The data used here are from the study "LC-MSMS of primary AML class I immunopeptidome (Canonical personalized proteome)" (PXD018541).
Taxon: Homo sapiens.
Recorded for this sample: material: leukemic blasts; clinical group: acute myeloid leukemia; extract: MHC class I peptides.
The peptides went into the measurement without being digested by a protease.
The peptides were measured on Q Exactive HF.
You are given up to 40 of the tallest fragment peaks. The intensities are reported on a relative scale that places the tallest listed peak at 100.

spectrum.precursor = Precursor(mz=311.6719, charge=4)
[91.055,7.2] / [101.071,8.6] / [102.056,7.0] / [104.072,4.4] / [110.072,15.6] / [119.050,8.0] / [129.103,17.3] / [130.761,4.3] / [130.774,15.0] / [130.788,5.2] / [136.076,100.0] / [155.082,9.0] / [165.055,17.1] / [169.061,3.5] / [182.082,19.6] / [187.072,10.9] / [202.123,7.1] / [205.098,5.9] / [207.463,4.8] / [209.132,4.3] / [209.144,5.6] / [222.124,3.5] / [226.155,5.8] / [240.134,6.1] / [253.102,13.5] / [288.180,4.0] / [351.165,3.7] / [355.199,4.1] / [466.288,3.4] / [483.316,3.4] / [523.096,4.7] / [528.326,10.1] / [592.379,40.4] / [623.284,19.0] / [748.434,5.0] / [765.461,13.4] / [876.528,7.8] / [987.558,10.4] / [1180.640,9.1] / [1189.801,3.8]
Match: RLRGHQKEGY
Confidence: 99%
PTMs: none | Calculated monoisotopic mass: 1242.6582 Da | Precursor error: +0.3 ppm | Share of listed intensity explained: 41% | Cleavages seen: 5 of 9 | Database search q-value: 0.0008 | Observed mass: 1242.658 Da
Ions assigned:
[91.055,7.2] unknown / [101.071,8.6] imm Q / [102.056,7.0] imm E / [104.072,4.4] unknown / [110.072,15.6] imm H / [119.050,8.0] unknown / [129.103,17.3] unknown / [130.761,4.3] unknown / [130.774,15.0] unknown / [130.788,5.2] unknown / [136.076,100.0] imm Y / [155.082,9.0] unknown / [165.055,17.1] unknown / [169.061,3.5] unknown / [182.082,19.6] y1 / [187.072,10.9] unknown / [202.123,7.1] unknown / [205.098,5.9] unknown / [207.463,4.8] b5(3+) / [209.132,4.3] unknown / [209.144,5.6] unknown / [222.124,3.5] unknown / [226.155,5.8] unknown / [240.134,6.1] unknown / [253.102,13.5] unknown / [288.180,4.0] unknown / [351.165,3.7] unknown / [355.199,4.1] unknown / [466.288,3.4] b4-NH3 / [483.316,3.4] b4 / [523.096,4.7] unknown / [528.326,10.1] unknown / [592.379,40.4] unknown / [623.284,19.0] unknown / [748.434,5.0] b6 / [765.461,13.4] unknown / [876.528,7.8] b7 / [987.558,10.4] b8-H2O / [1180.640,9.1] unknown / [1189.801,3.8] unknown